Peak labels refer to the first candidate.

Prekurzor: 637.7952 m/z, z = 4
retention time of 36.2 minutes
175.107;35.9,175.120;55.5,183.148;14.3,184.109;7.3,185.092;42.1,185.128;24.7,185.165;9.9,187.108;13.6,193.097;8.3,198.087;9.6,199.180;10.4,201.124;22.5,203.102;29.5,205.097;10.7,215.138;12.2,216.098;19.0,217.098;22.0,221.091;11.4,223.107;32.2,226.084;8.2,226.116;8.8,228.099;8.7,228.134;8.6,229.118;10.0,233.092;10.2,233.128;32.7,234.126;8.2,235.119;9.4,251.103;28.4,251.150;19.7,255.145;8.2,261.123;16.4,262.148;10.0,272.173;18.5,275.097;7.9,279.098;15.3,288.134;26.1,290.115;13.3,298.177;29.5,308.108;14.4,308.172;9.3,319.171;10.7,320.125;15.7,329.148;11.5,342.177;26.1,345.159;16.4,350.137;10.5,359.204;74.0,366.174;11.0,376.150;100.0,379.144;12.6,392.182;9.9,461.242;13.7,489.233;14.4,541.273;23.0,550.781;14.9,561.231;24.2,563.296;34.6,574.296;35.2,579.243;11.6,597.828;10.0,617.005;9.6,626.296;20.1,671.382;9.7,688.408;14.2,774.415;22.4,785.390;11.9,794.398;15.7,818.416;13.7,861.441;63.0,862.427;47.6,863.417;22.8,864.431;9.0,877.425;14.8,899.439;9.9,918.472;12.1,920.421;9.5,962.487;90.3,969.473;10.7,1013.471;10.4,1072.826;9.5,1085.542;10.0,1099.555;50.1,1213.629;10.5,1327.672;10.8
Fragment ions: 175.120 is y_1 +R | 262.148 is y_2 +S | 359.204 is y_3 +P | 574.296 is y_5 +SQ | 774.415 is y_7 +SL | 861.441 is y_8 +S | 962.487 is y_9 +T | 1099.555 is y_10 +H | 1327.672 is y_12 +DI | 794.398 is y_14(2+) +PY | 203.102 is b_2 +TT | 342.177 is y_3-NH3 | 541.273 is y_10-H2O(2+) | 785.390 is y_14-H2O(2+) | 185.092 is b_2-H2O | 329.148 is b_4-H2O | 579.243 is b_6-H2O | 175.107 is a_2 | 376.150 is internal PYD | 392.182 is internal YDI | 489.233 is internal PYDI | 626.296 is internal PYDIH
Best match: TTGSYSYGGSPYDIHTSSLSQPSR (fairly confident)
Mods: none
Error: +0.1 ppm
Share of listed intensity explained: 45%

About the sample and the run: The protein sample was treated with trypsin for digestion. Fragment ions were generated by HCD.